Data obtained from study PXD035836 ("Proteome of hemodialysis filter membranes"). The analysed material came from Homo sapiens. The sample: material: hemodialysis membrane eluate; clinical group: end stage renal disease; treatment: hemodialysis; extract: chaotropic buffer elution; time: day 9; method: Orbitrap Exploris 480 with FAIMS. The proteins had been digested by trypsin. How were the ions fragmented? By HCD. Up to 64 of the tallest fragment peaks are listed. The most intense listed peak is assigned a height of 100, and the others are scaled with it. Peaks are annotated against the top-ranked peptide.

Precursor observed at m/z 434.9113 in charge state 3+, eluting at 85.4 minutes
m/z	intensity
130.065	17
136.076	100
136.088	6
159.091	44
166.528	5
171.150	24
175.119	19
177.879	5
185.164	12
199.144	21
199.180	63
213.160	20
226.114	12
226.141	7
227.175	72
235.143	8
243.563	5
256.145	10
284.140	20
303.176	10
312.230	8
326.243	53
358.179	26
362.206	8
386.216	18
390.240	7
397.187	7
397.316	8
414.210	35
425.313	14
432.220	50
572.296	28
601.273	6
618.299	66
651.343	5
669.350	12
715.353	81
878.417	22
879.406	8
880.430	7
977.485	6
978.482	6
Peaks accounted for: 175.12 (y1), 303.18 (y2), 432.22 (y3), 618.30 (y4), 715.35 (y5), 358.18 (y5++), 878.42 (y6), 977.49 (y7), 227.18 (b2), 326.24 (b3), 425.31 (b4), 414.21 (y3-H2O), 601.27 (y4-NH3), 199.18 (a2), 397.32 (a4), 171.15 (internal-VV-CO), 185.16 (internal-LV-CO), 199.14 (internal-VV), 213.16 (internal-LV), 256.15 (internal-PW-CO), 284.14 (internal-PW), 312.23 (internal-LVV), 362.21 (internal-VVY), 136.08 (imm Y), 159.09 (imm W), 978.48 (y7 isotope)
Best hit: LLVVYPWT[Formyl]QR
P(correct): 0.90
Other candidates: -
Calculated monoisotopic mass: 1301.7132 Da
Precursor error: -0.9 ppm
Intensity explained: 84%
Bond coverage: 8 of 9
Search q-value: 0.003
Neutral mass: 1301.712 Da
Order not shown by the fragments: none